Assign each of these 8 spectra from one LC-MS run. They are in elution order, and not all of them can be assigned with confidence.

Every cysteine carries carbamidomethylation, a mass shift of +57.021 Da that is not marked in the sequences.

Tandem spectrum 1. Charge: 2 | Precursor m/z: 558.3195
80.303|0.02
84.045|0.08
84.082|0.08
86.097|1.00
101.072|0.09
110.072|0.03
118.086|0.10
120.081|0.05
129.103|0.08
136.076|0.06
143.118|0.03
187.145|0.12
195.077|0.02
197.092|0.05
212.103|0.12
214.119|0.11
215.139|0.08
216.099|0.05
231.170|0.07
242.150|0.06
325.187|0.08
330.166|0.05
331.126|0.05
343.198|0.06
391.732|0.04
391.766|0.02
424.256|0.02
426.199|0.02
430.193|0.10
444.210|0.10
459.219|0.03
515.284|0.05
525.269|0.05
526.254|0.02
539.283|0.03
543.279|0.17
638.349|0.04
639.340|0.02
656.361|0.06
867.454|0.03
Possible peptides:
  VNTDIIQTLV (confidence 99%)
Species: Schistosoma mansoni
Fragment ions:
80.303|0.02 [unassigned]
84.045|0.08 [immonium Q-NH3]
84.082|0.08 [unassigned]
86.097|1.00 [immonium L/I]
101.072|0.09 [immonium Q]
110.072|0.03 [unassigned]
118.086|0.10 [y1+]
120.081|0.05 [unassigned]
129.103|0.08 [unassigned]
136.076|0.06 [unassigned]
143.118|0.03 [unassigned]
187.145|0.12 [internal TL-CO]
195.077|0.02 [unassigned]
197.092|0.05 [b2-NH3+]
212.103|0.12 [unassigned]
214.119|0.11 [b2+]
215.139|0.08 [internal TL]
216.099|0.05 [internal NT]
231.170|0.07 [y2+]
242.150|0.06 [internal IQ]
325.187|0.08 [internal IQT-H2O]
330.166|0.05 [internal TDI]
331.126|0.05 [internal NTD]
343.198|0.06 [internal IQT]
391.732|0.04 [unassigned]
391.766|0.02 [unassigned]
424.256|0.02 [unassigned]
426.199|0.02 [unassigned]
430.193|0.10 [b4+]
444.210|0.10 [internal NTDI]
459.219|0.03 [unassigned]
515.284|0.05 [a5+]
525.269|0.05 [b5-H2O+]
526.254|0.02 [b5-NH3+]
539.283|0.03 [unassigned]
543.279|0.17 [b5+]
638.349|0.04 [b6-H2O+]
639.340|0.02 [b6-NH3+]
656.361|0.06 [b6+]
867.454|0.03 [b8-H2O+]

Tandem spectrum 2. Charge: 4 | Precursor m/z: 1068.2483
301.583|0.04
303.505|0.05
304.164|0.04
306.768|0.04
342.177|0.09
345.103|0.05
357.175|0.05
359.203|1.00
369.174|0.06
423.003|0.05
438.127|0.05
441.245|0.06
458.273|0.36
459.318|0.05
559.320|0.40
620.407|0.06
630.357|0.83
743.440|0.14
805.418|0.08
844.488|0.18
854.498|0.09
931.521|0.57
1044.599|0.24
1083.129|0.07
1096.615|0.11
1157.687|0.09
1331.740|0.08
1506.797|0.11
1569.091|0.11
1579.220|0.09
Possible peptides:
  AVDDNSNFPTSVHPANFEGDFTNFNNSSSLLSTLATVPSR (confidence 90%)
Species: Schistosoma mansoni
Fragment ions:
301.583|0.04 [unassigned]
303.505|0.05 [unassigned]
304.164|0.04 [unassigned]
306.768|0.04 [unassigned]
342.177|0.09 [y3-NH3+]
345.103|0.05 [internal DDN]
357.175|0.05 [unassigned]
359.203|1.00 [y3+]
369.174|0.06 [unassigned]
423.003|0.05 [unassigned]
438.127|0.05 [unassigned]
441.245|0.06 [y4-NH3+]
458.273|0.36 [y4+]
459.318|0.05 [unassigned]
559.320|0.40 [y5+]
620.407|0.06 [unassigned]
630.357|0.83 [y6+]
743.440|0.14 [y7+]
805.418|0.08 [unassigned]
844.488|0.18 [y8+]
854.498|0.09 [unassigned]
931.521|0.57 [y9+]
1044.599|0.24 [y10+]
1083.129|0.07 [unassigned]
1096.615|0.11 [unassigned]
1157.687|0.09 [y11+]
1331.740|0.08 [y13+]
1506.797|0.11 [unassigned]
1569.091|0.11 [unassigned]
1579.220|0.09 [unassigned]

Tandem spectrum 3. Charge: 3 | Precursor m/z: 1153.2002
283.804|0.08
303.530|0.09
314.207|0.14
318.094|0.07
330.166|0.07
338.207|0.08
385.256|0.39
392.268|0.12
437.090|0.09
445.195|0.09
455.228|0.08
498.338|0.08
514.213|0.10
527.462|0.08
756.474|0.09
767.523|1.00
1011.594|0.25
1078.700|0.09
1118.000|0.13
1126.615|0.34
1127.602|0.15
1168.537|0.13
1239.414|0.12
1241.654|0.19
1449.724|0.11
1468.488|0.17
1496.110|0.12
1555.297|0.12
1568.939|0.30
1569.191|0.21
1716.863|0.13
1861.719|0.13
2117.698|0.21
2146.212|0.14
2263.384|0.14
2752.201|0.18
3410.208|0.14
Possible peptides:
  SLLTDDSINYTPFNFEDEDDDEDIRIPIR (confidence 90%)
Species: Schistosoma mansoni
Fragment ions:
283.804|0.08 [unassigned]
303.530|0.09 [unassigned]
314.207|0.14 [b3+]
318.094|0.07 [internal DDS]
330.166|0.07 [internal LTD]
338.207|0.08 [unassigned]
385.256|0.39 [y3+]
392.268|0.12 [unassigned]
437.090|0.09 [unassigned]
445.195|0.09 [internal LTDD]
455.228|0.08 [unassigned]
498.338|0.08 [y4+]
514.213|0.10 [unassigned]
527.462|0.08 [unassigned]
756.474|0.09 [unassigned]
767.523|1.00 [y6+]
1011.594|0.25 [y8+]
1078.700|0.09 [unassigned]
1118.000|0.13 [y18++]
1126.615|0.34 [y9+]
1127.602|0.15 [unassigned]
1168.537|0.13 [y19++]
1239.414|0.12 [unassigned]
1241.654|0.19 [y10+]
1449.724|0.11 [unassigned]
1468.488|0.17 [unassigned]
1496.110|0.12 [unassigned]
1555.297|0.12 [unassigned]
1568.939|0.30 [unassigned]
1569.191|0.21 [unassigned]
1716.863|0.13 [unassigned]
1861.719|0.13 [unassigned]
2117.698|0.21 [unassigned]
2146.212|0.14 [unassigned]
2263.384|0.14 [unassigned]
2752.201|0.18 [unassigned]
3410.208|0.14 [unassigned]

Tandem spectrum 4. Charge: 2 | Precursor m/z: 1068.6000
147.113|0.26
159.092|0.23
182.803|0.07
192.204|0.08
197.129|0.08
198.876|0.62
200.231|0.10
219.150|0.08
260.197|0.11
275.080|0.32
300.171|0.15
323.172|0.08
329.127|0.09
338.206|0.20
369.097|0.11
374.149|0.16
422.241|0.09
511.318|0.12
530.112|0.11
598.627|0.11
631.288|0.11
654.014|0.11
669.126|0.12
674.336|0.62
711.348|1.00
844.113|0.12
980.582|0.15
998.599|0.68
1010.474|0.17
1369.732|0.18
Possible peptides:
  [Gln->pyro-Glu]-QIICNVLDAKPAATVIWLK (confidence 90%)
Species: Schistosoma mansoni
Fragment ions:
147.113|0.26 [y1+]
159.092|0.23 [immonium W]
182.803|0.07 [unassigned]
192.204|0.08 [unassigned]
197.129|0.08 [a2+]
198.876|0.62 [unassigned]
200.231|0.10 [unassigned]
219.150|0.08 [unassigned]
260.197|0.11 [y2+]
275.080|0.32 [internal CN]
300.171|0.15 [internal IW]
323.172|0.08 [unassigned]
329.127|0.09 [unassigned]
338.206|0.20 [b3+]
369.097|0.11 [unassigned]
374.149|0.16 [internal CNV]
422.241|0.09 [unassigned]
511.318|0.12 [unassigned]
530.112|0.11 [unassigned]
598.627|0.11 [unassigned]
631.288|0.11 [unassigned]
654.014|0.11 [unassigned]
669.126|0.12 [unassigned]
674.336|0.62 [unassigned]
711.348|1.00 [b6+]
844.113|0.12 [unassigned]
980.582|0.15 [y9-H2O+]
998.599|0.68 [y9+]
1010.474|0.17 [unassigned]
1369.732|0.18 [unassigned]

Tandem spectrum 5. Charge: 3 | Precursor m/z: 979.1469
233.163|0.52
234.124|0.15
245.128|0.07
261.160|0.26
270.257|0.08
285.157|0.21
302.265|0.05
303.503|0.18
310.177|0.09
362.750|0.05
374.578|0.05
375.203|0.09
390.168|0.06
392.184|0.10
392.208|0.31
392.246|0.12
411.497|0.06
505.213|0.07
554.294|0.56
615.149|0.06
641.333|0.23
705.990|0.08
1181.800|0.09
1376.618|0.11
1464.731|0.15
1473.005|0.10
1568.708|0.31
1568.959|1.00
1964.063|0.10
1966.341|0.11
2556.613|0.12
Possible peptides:
  FLNFSDGSPYETLHSTISNAISPFYK (confidence 60%)
  another sequence or form (confidence 40%)
Fragment ions:
233.163|0.52 [a2+]
234.124|0.15 [unassigned]
245.128|0.07 [unassigned]
261.160|0.26 [b2+]
270.257|0.08 [unassigned]
285.157|0.21 [unassigned]
302.265|0.05 [unassigned]
303.503|0.18 [unassigned]
310.177|0.09 [y2+]
362.750|0.05 [unassigned]
374.578|0.05 [unassigned]
375.203|0.09 [b3+]
390.168|0.06 [internal PYE]
392.184|0.10 [unassigned]
392.208|0.31 [unassigned]
392.246|0.12 [unassigned]
411.497|0.06 [unassigned]
505.213|0.07 [unassigned]
554.294|0.56 [y4+]
615.149|0.06 [unassigned]
641.333|0.23 [y5+]
705.990|0.08 [unassigned]
1181.800|0.09 [unassigned]
1376.618|0.11 [unassigned]
1464.731|0.15 [y13+]
1473.005|0.10 [unassigned]
1568.708|0.31 [unassigned]
1568.959|1.00 [unassigned]
1964.063|0.10 [unassigned]
1966.341|0.11 [unassigned]
2556.613|0.12 [unassigned]

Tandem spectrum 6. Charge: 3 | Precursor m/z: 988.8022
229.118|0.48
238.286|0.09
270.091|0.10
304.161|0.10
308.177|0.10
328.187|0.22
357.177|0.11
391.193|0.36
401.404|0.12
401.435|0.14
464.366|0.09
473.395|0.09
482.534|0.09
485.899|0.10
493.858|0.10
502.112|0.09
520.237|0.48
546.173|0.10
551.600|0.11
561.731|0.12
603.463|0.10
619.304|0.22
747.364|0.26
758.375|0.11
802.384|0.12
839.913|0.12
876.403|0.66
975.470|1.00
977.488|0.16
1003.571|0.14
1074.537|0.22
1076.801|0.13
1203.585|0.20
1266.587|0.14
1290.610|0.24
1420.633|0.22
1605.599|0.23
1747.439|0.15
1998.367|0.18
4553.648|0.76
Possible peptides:
  VEVFGETLGQVEADAESEVVEQVESER (confidence 90%)
Fragment ions:
229.118|0.48 [b2+]
238.286|0.09 [unassigned]
270.091|0.10 [unassigned]
304.161|0.10 [y2+]
308.177|0.10 [unassigned]
328.187|0.22 [b3+]
357.177|0.11 [internal QVE]
391.193|0.36 [y3+]
401.404|0.12 [unassigned]
401.435|0.14 [unassigned]
464.366|0.09 [unassigned]
473.395|0.09 [unassigned]
482.534|0.09 [unassigned]
485.899|0.10 [unassigned]
493.858|0.10 [unassigned]
502.112|0.09 [unassigned]
520.237|0.48 [y4+]
546.173|0.10 [unassigned]
551.600|0.11 [unassigned]
561.731|0.12 [unassigned]
603.463|0.10 [unassigned]
619.304|0.22 [y5+]
747.364|0.26 [y6+]
758.375|0.11 [unassigned]
802.384|0.12 [unassigned]
839.913|0.12 [unassigned]
876.403|0.66 [y7+]
975.470|1.00 [y8+]
977.488|0.16 [unassigned]
1003.571|0.14 [unassigned]
1074.537|0.22 [y9+]
1076.801|0.13 [unassigned]
1203.585|0.20 [y10+]
1266.587|0.14 [unassigned]
1290.610|0.24 [y11+]
1420.633|0.22 [unassigned]
1605.599|0.23 [unassigned]
1747.439|0.15 [unassigned]
1998.367|0.18 [unassigned]
4553.648|0.76 [unassigned]

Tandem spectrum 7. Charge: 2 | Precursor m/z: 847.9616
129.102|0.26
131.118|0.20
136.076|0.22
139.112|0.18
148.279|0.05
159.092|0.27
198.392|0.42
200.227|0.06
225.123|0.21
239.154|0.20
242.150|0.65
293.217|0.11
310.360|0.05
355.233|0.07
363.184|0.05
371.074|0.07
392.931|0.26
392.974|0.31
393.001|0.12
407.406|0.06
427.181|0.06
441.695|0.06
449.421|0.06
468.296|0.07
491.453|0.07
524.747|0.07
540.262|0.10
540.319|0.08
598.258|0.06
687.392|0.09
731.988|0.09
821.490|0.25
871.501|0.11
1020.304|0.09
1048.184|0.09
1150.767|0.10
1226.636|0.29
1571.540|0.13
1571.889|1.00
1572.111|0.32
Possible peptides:
  IQLNPEEALFFFVK (confidence 90%)
Species: Schistosoma mansoni
Fragment ions:
129.102|0.26 [y1-H2O+]
131.118|0.20 [unassigned]
136.076|0.22 [unassigned]
139.112|0.18 [unassigned]
148.279|0.05 [unassigned]
159.092|0.27 [unassigned]
198.392|0.42 [unassigned]
200.227|0.06 [unassigned]
225.123|0.21 [b2-NH3+]
239.154|0.20 [unassigned]
242.150|0.65 [b2+]
293.217|0.11 [unassigned]
310.360|0.05 [unassigned]
355.233|0.07 [b3+]
363.184|0.05 [unassigned]
371.074|0.07 [unassigned]
392.931|0.26 [unassigned]
392.974|0.31 [unassigned]
393.001|0.12 [unassigned]
407.406|0.06 [unassigned]
427.181|0.06 [internal PEEA]
441.695|0.06 [unassigned]
449.421|0.06 [unassigned]
468.296|0.07 [unassigned]
491.453|0.07 [unassigned]
524.747|0.07 [unassigned]
540.262|0.10 [internal PEEAL]
540.319|0.08 [y4+]
598.258|0.06 [unassigned]
687.392|0.09 [y5+]
731.988|0.09 [unassigned]
821.490|0.25 [unassigned]
871.501|0.11 [y7+]
1020.304|0.09 [unassigned]
1048.184|0.09 [unassigned]
1150.767|0.10 [unassigned]
1226.636|0.29 [y10+]
1571.540|0.13 [unassigned]
1571.889|1.00 [unassigned]
1572.111|0.32 [unassigned]

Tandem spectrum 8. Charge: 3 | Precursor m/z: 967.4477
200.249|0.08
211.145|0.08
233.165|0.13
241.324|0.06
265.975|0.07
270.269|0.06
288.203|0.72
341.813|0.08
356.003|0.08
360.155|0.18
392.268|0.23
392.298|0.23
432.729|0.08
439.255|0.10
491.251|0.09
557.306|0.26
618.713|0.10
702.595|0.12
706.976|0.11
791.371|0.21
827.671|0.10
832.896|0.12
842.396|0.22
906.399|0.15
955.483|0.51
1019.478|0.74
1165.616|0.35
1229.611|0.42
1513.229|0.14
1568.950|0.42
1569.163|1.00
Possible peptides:
  ETFIYQWLDTEMNPILDSM[Oxidation]GPDLR (confidence 90%)
Fragment ions:
200.249|0.08 [unassigned]
211.145|0.08 [unassigned]
233.165|0.13 [unassigned]
241.324|0.06 [unassigned]
265.975|0.07 [unassigned]
270.269|0.06 [unassigned]
288.203|0.72 [y2+]
341.813|0.08 [unassigned]
356.003|0.08 [unassigned]
360.155|0.18 [b3-H2O+]
392.268|0.23 [unassigned]
392.298|0.23 [unassigned]
432.729|0.08 [unassigned]
439.255|0.10 [internal PILD]
491.251|0.09 [b4+]
557.306|0.26 [y5+]
618.713|0.10 [unassigned]
702.595|0.12 [unassigned]
706.976|0.11 [unassigned]
791.371|0.21 [y7+]
827.671|0.10 [unassigned]
832.896|0.12 [unassigned]
842.396|0.22 [y8-CH4SO+]
906.399|0.15 [y8+]
955.483|0.51 [y9-CH4SO+]
1019.478|0.74 [y9+]
1165.616|0.35 [y11-CH4SO+]
1229.611|0.42 [y11+]
1513.229|0.14 [unassigned]
1568.950|0.42 [unassigned]
1569.163|1.00 [unassigned]

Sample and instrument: Biological source: Schistosoma mansoni. The sample: material: esophageal fragment; time: adult, 45 days after mouse infection. The digest was prepared with trypsin.